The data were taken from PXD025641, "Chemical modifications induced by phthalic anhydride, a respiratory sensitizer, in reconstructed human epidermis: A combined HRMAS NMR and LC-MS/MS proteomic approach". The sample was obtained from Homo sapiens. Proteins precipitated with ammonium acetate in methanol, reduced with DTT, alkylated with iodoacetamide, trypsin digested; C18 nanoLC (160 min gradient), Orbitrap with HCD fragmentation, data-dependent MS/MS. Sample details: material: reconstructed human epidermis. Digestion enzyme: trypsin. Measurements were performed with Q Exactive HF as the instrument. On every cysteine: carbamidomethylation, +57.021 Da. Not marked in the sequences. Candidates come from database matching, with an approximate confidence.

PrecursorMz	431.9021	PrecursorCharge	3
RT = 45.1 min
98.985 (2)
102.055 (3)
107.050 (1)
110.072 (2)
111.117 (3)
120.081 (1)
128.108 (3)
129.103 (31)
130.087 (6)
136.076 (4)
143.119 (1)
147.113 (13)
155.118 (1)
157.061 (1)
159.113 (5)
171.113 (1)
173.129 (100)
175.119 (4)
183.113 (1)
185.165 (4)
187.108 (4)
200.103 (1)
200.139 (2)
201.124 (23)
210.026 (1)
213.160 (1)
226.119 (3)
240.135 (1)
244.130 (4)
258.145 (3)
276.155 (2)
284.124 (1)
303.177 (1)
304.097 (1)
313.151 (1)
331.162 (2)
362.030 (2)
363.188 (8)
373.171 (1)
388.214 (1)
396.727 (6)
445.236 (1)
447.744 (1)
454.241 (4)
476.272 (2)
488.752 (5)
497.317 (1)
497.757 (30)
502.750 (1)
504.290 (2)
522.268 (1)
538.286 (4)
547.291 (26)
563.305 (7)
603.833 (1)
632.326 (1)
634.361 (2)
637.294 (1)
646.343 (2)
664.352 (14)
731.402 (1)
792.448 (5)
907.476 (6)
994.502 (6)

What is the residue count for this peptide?
12 residues long.

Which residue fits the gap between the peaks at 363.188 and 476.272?
The gap comes to 113.084. The residue that fits is leucine or isoleucine (L/I), residue mass 113.084.

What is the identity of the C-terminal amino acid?
Lysine, i.e. K.

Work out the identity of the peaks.
a2 173.129 | y1-H2O 129.103 | y9++ 497.757 | y10++ 547.291 | b2 201.124 | y6 664.352 | y1 147.113 | y3 363.188 | y5 563.305 | y1-NH3 130.087 | y8 907.476 | y9 994.502 | y7++ 396.727 | y9-H2O++ 488.752 | y7 792.448 | int. VS-CO 159.113 | y8++ 454.241 | y10-H2O++ 538.286 | int. LV-CO 185.165 | int. VS 187.108 | int. DK 244.130 | y2-H2O 258.145 | imm(E) 102.055 | y2 276.155 | y4 476.272 | y6-H2O 646.343 | int. SDK 331.162 | y8-H2O++ 445.236 | y7-NH3++ 388.214 | y11++ 603.833 | int. SDK-H2O 313.151 | b2-H2O 183.113 | int. LV 213.160

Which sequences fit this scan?
SLVSDKTSISEK (0.99)

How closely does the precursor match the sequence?
The theoretical value, m/z 431.9014, yields a relative error of +1.6 ppm.

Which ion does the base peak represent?
The peak at m/z 173.129 comes from a2, that is, the first 2 residues (SL), charge 1+, minus CO.